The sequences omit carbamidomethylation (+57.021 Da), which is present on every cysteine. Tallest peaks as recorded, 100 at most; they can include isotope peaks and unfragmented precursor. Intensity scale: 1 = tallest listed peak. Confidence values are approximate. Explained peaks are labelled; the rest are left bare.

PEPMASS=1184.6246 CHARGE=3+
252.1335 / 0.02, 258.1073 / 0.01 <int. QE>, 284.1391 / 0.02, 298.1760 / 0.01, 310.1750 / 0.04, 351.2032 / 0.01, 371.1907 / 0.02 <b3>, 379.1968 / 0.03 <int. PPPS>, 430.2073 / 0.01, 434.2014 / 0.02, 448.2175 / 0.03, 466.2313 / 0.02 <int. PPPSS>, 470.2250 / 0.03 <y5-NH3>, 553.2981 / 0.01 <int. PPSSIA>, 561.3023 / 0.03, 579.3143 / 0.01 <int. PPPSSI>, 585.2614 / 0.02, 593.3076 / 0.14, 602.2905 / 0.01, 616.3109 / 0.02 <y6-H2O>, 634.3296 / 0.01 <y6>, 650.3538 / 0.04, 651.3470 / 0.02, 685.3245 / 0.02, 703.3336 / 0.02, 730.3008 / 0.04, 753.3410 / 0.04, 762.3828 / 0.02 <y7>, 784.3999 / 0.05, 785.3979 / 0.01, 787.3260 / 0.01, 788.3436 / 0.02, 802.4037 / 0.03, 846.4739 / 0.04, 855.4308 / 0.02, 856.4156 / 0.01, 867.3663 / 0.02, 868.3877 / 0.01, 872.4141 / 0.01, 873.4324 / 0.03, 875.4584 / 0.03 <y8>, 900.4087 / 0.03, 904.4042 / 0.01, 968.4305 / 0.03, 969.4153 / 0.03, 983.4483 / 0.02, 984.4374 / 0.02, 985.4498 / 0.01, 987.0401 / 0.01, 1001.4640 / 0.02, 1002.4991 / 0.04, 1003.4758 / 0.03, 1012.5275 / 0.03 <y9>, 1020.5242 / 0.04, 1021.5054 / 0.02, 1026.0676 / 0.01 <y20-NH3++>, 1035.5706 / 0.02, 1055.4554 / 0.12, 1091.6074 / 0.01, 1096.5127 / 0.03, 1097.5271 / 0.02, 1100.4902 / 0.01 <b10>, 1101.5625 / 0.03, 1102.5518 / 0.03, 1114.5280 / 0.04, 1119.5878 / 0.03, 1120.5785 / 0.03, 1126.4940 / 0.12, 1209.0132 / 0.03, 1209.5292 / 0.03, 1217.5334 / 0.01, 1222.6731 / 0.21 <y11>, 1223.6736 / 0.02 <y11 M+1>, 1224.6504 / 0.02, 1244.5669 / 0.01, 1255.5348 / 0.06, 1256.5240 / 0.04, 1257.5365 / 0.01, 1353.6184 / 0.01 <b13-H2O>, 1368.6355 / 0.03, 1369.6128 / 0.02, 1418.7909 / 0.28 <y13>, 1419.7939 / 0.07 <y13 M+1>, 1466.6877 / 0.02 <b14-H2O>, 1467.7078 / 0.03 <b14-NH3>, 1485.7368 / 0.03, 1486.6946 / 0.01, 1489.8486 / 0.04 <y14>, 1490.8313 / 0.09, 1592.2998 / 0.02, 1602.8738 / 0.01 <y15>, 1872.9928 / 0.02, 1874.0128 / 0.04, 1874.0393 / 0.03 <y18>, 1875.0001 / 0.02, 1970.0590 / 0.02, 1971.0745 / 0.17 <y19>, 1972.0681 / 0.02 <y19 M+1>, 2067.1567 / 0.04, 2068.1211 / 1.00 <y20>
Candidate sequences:
1. LQEPLGSDMEGITLPPPSSIAPVPLHLQFAGSPR	0.90
Modified residues: none
Calculated mass: 3550.8494 Da
Share of listed intensity explained: 51%
Bonds covered: 13 of 33
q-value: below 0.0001
Protein match: Zn(2)-C6 fungal-type domain-containing protein (SMACR_02872, A0A8S8ZS50)
Taxon: Sordaria macrospora
Precursor neutral mass: 3550.852 Da
Residues the ladder does not order: L1-E3, P4-E10, G11-L14, P17-S19, P22-V23, P24-L25, F29-R34

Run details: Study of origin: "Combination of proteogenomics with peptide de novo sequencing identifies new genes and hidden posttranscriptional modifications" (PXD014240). The origin of the sample is Sordaria macrospora. Sample details: strain: R19027 (wild type); genotype: wild type; genome: PRJNA391581; material: mycelium; time: 7 days; medium: BMM liquid medium; method: trypsin digestion, pH 8. Proteolysis: trypsin.